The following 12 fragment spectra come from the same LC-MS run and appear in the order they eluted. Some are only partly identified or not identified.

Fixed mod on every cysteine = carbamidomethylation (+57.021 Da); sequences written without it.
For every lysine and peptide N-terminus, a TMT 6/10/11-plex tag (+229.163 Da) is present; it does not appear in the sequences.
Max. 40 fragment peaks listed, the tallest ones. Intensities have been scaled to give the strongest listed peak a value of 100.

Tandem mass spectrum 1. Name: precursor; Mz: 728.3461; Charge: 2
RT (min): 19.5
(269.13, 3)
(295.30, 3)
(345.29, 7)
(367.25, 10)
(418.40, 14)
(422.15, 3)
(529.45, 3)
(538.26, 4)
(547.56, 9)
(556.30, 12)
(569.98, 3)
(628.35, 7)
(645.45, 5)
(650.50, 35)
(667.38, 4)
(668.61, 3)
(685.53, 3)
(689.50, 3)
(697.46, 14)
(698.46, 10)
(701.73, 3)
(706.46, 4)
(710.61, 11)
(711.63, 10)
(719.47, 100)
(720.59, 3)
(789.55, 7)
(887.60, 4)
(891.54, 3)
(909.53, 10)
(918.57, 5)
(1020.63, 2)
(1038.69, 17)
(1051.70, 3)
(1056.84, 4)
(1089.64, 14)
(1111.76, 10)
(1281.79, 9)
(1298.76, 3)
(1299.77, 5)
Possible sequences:
1. DGNELEETAAR with a sodium ion in place of a proton (+21.982 Da) (unlocalised) - good, 90%
What each peak is: 367.25: b1+ | 418.40: y4+ | 529.45: y5-H2O+ | 538.26: b3+ | 547.56: y5+ | 650.50: b4-NH3+ | 667.38: b4+ | 719.47: parent-H2O++ | 789.55: y7+ | 891.54: b6-H2O+ | 909.53: b6+ | 918.57: y8+ | 1020.63: b7-H2O+ | 1038.69: b7+ | 1089.64: y10+ | 1281.79: b10+

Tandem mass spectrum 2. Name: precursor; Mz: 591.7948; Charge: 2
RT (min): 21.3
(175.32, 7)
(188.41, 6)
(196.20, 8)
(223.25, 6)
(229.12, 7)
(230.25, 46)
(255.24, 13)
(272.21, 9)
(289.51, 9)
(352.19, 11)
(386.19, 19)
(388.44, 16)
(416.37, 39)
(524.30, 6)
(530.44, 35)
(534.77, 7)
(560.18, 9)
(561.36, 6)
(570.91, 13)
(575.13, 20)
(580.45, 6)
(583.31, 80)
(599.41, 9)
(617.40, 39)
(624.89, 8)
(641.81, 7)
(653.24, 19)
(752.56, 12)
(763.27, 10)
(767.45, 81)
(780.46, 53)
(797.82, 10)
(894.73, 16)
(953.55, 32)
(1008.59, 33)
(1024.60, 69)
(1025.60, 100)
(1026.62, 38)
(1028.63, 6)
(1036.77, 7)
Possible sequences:
1. WNSYNNR - firm, 99%
What each peak is: 175.32: y1+ | 272.21: y2-NH3+ | 386.19: y3-NH3+ | 388.44: a1+ | 416.37: b1+ | 530.44: b2+ | 599.41: b3-H2O+ | 617.40: b3+ | 653.24: y5+ | 767.45: y6+ | 780.46: b4+ | 1008.59: b6+

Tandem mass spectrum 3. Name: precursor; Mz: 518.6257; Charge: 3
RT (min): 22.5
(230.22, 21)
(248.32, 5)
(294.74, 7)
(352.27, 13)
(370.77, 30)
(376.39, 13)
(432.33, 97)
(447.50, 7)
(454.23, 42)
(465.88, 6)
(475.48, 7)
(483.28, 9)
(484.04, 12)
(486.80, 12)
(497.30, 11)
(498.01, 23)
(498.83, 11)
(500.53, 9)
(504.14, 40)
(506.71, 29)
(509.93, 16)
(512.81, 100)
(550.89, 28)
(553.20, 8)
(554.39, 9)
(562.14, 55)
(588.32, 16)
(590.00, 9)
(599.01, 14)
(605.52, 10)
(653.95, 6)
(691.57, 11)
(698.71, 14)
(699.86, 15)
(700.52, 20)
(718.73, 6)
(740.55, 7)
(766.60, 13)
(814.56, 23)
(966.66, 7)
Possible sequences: no peptide assigned

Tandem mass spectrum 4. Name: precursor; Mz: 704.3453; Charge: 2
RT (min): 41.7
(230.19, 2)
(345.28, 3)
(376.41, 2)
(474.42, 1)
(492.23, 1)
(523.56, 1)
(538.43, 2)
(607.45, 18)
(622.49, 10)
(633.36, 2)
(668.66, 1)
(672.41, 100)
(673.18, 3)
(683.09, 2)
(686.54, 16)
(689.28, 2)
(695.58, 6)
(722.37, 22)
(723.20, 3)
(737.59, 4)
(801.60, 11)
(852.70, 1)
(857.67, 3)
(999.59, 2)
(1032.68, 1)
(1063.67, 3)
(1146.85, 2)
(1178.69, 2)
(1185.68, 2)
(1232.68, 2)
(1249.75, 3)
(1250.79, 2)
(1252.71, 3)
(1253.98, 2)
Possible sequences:
1. N[Deamidated]FDDYM[Oxidation]K - firm, 99%
What each peak is: 345.28: b1+ | 376.41: y1+ | 474.42: b2-H2O+ | 607.45: b3+ | 686.54: y3+ | 695.58: parent-H2O++ | 722.37: b4+ | 723.20: b4+ isotope | 801.60: y4+ | 857.67: a5+ | 1063.67: y6+

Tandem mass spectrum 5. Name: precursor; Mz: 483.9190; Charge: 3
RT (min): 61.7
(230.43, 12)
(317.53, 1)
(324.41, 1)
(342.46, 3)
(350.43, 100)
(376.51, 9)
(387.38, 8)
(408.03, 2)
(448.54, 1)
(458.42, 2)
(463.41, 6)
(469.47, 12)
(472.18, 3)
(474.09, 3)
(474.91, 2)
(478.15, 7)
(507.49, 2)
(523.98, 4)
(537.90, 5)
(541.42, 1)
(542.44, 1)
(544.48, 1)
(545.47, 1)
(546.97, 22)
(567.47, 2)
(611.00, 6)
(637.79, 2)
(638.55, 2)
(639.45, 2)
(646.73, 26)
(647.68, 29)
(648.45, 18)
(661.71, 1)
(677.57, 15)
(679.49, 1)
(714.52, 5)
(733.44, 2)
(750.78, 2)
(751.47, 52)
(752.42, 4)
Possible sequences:
1. SMSTDGLMK, carrying a sodium ion in place of a proton (+21.982 Da) at an undetermined site - tentative, 40%
2. other - tentative, 60%
What each peak is: 376.51: y1+ | 387.38: b5++ | 408.03: y5++ | 458.42: y6++ | 463.41: b7-H2O++ | 472.18: b7++ | 478.15: parent-H2O+++ | 537.90: b8++ | 677.57: y4+

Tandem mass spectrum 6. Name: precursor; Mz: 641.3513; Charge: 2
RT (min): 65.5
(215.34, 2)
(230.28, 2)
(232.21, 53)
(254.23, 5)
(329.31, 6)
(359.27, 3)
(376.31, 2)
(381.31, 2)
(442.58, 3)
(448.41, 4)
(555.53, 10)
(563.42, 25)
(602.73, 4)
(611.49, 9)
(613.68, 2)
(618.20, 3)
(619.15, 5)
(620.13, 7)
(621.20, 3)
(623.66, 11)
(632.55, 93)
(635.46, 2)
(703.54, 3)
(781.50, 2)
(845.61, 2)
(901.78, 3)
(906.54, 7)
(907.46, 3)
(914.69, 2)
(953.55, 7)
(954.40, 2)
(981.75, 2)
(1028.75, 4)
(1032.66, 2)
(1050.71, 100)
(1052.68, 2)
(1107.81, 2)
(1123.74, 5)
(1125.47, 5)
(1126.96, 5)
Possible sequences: unidentified

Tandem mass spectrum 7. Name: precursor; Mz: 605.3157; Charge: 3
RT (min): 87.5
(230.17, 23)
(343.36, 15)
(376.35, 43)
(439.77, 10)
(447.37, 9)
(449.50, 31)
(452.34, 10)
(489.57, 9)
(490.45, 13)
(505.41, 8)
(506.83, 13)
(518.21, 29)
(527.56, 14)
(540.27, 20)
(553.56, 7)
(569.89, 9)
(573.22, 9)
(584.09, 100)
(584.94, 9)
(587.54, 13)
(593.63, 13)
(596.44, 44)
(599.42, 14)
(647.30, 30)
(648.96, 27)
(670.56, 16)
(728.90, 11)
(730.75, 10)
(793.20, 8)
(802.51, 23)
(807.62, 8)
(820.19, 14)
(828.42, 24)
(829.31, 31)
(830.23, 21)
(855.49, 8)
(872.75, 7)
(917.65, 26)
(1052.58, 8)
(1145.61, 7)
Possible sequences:
1. ILACDDLDEAAK with a sodium ion in place of a proton (+21.982 Da) (unlocalised) - good, 90%
What each peak is: 343.36: b1+ | 376.35: y1+ | 447.37: y2+ | 449.50: y6++ | 506.83: y7++ or b7-H2O++ | 518.21: y3+ | 527.56: b3+ | 573.22: b8++ | 599.42: parent-H2O+++ | 648.96: b9++ | 802.51: b5+ | 917.65: b6+ | 1145.61: b8+

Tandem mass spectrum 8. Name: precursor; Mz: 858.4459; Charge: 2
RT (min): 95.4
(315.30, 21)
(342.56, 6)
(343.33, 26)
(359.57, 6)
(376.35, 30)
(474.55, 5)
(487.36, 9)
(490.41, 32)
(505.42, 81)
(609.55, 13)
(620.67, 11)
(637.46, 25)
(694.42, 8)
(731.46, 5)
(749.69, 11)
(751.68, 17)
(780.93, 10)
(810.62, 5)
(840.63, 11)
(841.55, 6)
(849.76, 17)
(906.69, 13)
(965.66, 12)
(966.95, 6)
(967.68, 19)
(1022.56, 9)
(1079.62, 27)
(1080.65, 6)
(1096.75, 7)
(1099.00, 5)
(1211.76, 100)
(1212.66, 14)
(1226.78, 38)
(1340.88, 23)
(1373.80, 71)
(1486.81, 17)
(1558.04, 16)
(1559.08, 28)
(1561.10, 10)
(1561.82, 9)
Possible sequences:
1. IFFGGSEEDEK - firm, 99%
What each peak is: 315.30: a1+ | 343.33: b1+ | 359.57: y1-NH3+ | 376.35: y1+ | 474.55: y6-H2O++ | 487.36: y2-H2O+ | 490.41: b2+ | 505.42: y2+ | 609.55: a3+ | 620.67: y3+ | 637.46: b3+ | 694.42: b4+ | 731.46: y4-H2O+ | 749.69: y4+ | 751.68: b5+ | 810.62: a6+ | 849.76: parent-H2O++ | 965.66: y6+ | 967.68: b7+ | 1022.56: y7+ | 1079.62: y8+ | 1080.65: y8+ isotope | 1096.75: b8+ | 1211.76: b9+ | 1212.66: b9+ isotope | 1226.78: y9+ | 1340.88: b10+ | 1373.80: y10+

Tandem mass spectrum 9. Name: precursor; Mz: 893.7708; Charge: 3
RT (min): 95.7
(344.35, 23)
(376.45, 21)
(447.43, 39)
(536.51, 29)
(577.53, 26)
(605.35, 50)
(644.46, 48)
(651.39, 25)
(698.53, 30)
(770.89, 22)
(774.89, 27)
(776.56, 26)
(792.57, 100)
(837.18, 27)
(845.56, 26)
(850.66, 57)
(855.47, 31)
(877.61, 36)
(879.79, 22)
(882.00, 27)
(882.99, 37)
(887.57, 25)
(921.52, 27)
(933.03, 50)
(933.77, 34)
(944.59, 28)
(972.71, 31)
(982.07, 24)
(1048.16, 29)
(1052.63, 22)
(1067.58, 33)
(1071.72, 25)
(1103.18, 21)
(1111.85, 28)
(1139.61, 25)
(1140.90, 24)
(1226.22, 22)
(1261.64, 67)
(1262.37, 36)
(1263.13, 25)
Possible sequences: unknown

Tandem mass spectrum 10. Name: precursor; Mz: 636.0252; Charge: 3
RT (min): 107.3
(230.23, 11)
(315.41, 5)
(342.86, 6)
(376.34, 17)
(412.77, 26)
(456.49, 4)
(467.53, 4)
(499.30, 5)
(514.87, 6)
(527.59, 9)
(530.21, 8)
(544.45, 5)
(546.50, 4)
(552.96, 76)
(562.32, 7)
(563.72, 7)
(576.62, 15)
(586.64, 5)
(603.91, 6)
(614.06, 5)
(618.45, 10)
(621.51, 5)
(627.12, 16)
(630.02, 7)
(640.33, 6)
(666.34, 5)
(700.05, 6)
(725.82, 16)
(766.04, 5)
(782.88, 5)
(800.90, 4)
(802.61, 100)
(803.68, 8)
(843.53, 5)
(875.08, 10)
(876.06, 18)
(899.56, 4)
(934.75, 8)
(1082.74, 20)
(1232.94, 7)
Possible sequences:
1. IIAINVNDPEAEK, carrying a sodium ion in place of a proton (+21.982 Da) at an undetermined site - good, 90%
What each peak is: 315.41: a1+ | 376.34: y1+ | 412.77: y5++ | 456.49: b2+ | 527.59: b3+ or y7++ | 576.62: y8++ | 640.33: b4+ | 725.82: y11++ | 766.04: b12++ | 1082.74: b8+

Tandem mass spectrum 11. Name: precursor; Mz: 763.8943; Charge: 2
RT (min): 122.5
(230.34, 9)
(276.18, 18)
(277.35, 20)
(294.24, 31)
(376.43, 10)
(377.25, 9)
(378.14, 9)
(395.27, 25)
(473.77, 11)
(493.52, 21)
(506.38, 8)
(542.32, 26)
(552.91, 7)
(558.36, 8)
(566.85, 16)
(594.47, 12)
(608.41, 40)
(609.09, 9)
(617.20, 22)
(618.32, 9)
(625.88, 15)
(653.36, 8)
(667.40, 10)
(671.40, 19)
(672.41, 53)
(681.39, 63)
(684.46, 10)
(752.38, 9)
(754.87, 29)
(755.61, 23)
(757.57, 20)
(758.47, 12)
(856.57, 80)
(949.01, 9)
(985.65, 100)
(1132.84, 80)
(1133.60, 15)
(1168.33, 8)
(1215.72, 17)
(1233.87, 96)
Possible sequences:
1. HLNYVEFTQF - firm, 99%
What each peak is: 276.18: y2-H2O+ | 294.24: y2+ | 395.27: y3+ | 493.52: b6++ | 542.32: y4+ | 566.85: b7++ | 594.47: b3+ | 653.36: y5-H2O+ | 671.40: y5+ | 681.39: b9++ | 752.38: y6-H2O+ | 754.87: parent-H2O++ | 757.57: b4+ | 758.47: b4+ isotope | 856.57: b5+ | 985.65: b6+ | 1132.84: b7+ | 1215.72: b8-H2O+ | 1233.87: b8+

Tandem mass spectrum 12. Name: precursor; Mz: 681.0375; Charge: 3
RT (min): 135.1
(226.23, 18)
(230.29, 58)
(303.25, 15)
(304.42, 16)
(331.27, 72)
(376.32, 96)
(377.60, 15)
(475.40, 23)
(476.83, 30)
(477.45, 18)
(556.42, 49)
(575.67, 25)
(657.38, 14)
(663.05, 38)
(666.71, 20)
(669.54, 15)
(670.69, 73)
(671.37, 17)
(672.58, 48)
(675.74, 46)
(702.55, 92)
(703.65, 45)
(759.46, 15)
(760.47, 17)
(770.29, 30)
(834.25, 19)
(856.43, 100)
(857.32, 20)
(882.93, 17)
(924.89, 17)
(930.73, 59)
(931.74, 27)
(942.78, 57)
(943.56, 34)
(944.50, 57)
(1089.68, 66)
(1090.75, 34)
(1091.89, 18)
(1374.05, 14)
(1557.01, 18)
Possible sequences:
1. TPQISMSDIDLNVK plus a sodium ion in place of a proton (+21.982 Da), site not determined - good, 90%
What each peak is: 303.25: a1+ | 331.27: b1+ | 376.32: y1+ | 475.40: y2+ | 476.83: y6++ | 556.42: b3+ | 669.54: b4+ | 670.69: b10++ | 702.55: y4+ | 703.65: y4+ isotope | 856.43: y13++ | 1089.68: b8+ | 1090.75: b8+ isotope

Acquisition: The sample analysed here came from Mus musculus. Cross-sectional aging study of hearts from genetically diverse Diversity Outbred mice at 6, 12 and 18 months of age, combining transcriptome and TMT proteome data to find age-related changes and genetic loci modulating them. Ten mice of mixed age and sex were labelled per TMT 10-plex batch, and each batch was fractionated. Sample details: strain: Diversity Outbred; material: heart; mixed in run: 10 mice of ages 6, 12 and 18 months, both sexes. Protein digestion was performed with trypsin. The instrument was Orbitrap Fusion, and the fragmentation method was CID. Expect fragment mass errors of up to 0.5 m/z.